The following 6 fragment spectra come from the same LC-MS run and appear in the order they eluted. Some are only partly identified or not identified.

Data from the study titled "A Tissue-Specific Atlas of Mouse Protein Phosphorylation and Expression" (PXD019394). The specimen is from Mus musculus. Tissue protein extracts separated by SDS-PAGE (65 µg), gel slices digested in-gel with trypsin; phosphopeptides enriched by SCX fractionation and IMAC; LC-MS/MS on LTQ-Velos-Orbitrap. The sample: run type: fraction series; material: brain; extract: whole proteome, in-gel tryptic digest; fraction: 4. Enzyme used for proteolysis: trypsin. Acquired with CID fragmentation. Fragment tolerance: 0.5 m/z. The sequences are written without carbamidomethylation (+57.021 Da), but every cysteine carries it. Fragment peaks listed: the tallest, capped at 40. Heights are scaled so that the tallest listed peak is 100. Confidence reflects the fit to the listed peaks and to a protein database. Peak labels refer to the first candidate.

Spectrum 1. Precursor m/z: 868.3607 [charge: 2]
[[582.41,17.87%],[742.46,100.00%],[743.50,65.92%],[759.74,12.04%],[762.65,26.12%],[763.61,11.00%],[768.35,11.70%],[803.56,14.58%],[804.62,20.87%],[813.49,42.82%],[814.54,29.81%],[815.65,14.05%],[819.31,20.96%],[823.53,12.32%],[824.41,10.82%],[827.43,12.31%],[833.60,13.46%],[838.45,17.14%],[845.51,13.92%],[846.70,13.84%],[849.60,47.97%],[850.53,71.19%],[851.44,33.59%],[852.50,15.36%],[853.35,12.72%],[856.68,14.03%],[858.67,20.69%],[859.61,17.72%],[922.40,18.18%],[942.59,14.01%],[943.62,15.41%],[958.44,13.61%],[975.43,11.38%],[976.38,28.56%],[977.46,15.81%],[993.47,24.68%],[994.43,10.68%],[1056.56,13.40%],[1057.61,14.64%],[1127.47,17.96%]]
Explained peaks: 742.46 y8+ | 813.49 y9+ | 976.38 b9-NH3+ | 993.47 b9+ | 922.40 b8+ | 1127.47 y12+ | 977.46 b9-NH3+ isotope | 942.59 y10+ | 1056.56 y11+ | 975.43 b9-H2O+ | 994.43 b9+ isotope
Peptide candidates:
1. M(ox)DESEANEAPAGEAAAR with an M+1 precursor [80%]

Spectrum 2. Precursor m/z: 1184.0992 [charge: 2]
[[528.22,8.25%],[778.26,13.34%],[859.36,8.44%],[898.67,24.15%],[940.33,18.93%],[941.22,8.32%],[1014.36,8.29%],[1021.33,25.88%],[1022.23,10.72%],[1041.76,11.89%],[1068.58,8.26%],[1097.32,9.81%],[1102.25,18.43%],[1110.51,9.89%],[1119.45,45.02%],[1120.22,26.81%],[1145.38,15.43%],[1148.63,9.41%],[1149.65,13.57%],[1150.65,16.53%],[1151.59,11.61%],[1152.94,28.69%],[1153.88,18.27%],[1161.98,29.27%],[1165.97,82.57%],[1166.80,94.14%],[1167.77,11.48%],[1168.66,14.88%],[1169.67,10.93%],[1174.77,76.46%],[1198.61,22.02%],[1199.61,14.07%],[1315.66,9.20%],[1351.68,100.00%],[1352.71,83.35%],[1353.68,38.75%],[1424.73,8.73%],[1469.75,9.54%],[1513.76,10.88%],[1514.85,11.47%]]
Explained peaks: 1174.77 precursor-H2O++ | 1119.45 y19++ | 898.67 y7+ | 1198.61 y10+ | 1150.65 b10-H2O+ | 1168.66 b10+ | 1199.61 y10+ isotope | 1169.67 b10+ isotope | 1424.73 y12+
Peptide candidates:
1. ERPPTFLTPEGNESHKEELR with an M+1 precursor [55%]

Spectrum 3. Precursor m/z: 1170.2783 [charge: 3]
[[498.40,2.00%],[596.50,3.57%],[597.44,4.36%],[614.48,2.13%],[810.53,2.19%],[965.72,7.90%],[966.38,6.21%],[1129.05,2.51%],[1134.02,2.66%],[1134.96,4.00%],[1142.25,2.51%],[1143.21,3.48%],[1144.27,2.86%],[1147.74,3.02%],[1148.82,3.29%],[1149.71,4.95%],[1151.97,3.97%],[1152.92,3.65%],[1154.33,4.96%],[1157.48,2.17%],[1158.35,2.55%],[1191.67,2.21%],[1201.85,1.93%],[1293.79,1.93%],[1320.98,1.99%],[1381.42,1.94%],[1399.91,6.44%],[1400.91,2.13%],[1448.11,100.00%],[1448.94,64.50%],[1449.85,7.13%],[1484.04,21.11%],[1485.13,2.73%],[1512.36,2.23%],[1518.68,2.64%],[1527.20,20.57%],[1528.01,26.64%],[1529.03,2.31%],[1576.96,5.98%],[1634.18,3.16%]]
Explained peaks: none
Peptide candidates: not identified

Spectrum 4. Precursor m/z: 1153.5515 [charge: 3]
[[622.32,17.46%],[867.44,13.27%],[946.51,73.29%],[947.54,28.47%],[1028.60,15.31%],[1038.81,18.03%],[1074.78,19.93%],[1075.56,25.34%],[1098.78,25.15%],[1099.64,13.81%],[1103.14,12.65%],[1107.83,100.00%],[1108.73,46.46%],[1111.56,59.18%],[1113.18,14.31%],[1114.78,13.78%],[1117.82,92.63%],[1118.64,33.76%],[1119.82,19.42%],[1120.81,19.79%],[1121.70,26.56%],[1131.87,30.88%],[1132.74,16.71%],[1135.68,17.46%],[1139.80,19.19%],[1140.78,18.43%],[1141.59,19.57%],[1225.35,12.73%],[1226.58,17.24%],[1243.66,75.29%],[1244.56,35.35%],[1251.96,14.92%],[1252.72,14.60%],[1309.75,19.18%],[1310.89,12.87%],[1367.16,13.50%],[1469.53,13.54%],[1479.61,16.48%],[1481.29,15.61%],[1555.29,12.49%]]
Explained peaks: 1107.83 b20++ | 1243.66 y12+ | 946.51 y9+ | 1244.56 y12+ isotope | 1131.87 y21++ | 947.54 y9+ isotope | 1075.56 y10+ | 1309.75 b12+ | 622.32 y12++ | 1226.58 y12-NH3+ | 1367.16 y25++ | 867.44 y16++ | 1310.89 b12+ isotope
Peptide candidates:
1. GTLPENLTQNQIDTAQLDN(deam)FPAEPLDSNSGEK with an M+1 precursor [55%]
2. GTLPENLTQNQIDTAQLDNFPAEPLDSNSGEK with an M+2 precursor [10%]
3. GTLPENLTQNQIDTAQ(deam)LDNFPAEPLDSNSGEK with an M+1 precursor [10%]
4. GTLPENLTQN(deam)QIDTAQLDNFPAEPLDSNSGEK with an M+1 precursor [5%]

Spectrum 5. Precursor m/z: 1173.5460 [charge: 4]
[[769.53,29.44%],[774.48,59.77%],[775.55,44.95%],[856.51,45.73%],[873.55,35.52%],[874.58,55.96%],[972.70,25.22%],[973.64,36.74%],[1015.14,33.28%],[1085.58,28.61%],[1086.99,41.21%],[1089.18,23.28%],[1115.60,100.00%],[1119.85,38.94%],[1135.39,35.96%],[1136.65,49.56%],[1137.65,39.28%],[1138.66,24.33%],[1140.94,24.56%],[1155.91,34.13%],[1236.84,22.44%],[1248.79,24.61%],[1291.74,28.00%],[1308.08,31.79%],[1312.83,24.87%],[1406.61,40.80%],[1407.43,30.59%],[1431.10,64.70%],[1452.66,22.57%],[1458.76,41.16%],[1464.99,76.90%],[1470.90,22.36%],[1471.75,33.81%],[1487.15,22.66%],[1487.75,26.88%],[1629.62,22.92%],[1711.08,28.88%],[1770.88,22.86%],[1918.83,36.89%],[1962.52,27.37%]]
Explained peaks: 874.58 b8+ or b16++ | 856.51 b8-H2O+ | 1406.61 y23++ | 1291.74 y33+++ | 1487.75 y12-NH3+
Peptide candidates:
1. VITPYQDGPDISSM(ox)QVEDGEVFFKEEINMEPNYSETMFKK with an M+3 precursor [45%]
2. VITPYQDGPDISSMQVEDGEVFFKEEINM(ox)EPNYSETMFKK with an M+3 precursor [10%]
3. VITPYQDGPDISSMQVEDGEVFFKEEINMEPNYSETM(ox)FKK with an M+3 precursor [5%]

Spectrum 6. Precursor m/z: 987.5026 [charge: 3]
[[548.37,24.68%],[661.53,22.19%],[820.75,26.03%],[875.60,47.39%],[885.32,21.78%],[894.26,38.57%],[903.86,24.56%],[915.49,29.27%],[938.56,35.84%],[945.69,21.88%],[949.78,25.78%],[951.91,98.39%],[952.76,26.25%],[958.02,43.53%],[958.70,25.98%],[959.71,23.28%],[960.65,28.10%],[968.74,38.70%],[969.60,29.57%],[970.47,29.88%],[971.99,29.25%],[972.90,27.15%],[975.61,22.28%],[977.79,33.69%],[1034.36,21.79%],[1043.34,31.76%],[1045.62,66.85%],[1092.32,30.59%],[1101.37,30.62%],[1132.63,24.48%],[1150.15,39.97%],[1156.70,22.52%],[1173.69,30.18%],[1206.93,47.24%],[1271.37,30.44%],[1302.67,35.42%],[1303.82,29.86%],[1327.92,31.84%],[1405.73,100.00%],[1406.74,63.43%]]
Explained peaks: 1045.62 y9+ | 875.60 y7+ | 1206.93 b22++ | 958.02 b17++ | 1150.15 b21++ | 894.26 b16++ | 1302.67 y11+ | 1327.92 b24++ | 1043.34 b19++ | 1271.37 b23++ | 1173.69 y10+ | 970.47 y8-H2O+ | 1303.82 y11+ isotope | 971.99 y17++ | 820.75 b15-H2O++ | 548.37 y4+ | 1156.70 y10-NH3+ | 661.53 y5+ | 1034.36 b19-H2O++
Peptide candidates:
1. YGLVM(ox)TEAHLPSQTLEQGLDVLEIMR with an M+1 precursor [60%]
2. YGLVM(ox)TEAHLPSQ(deam)TLEQGLDVLEIMR [30%]
Species: Mus musculus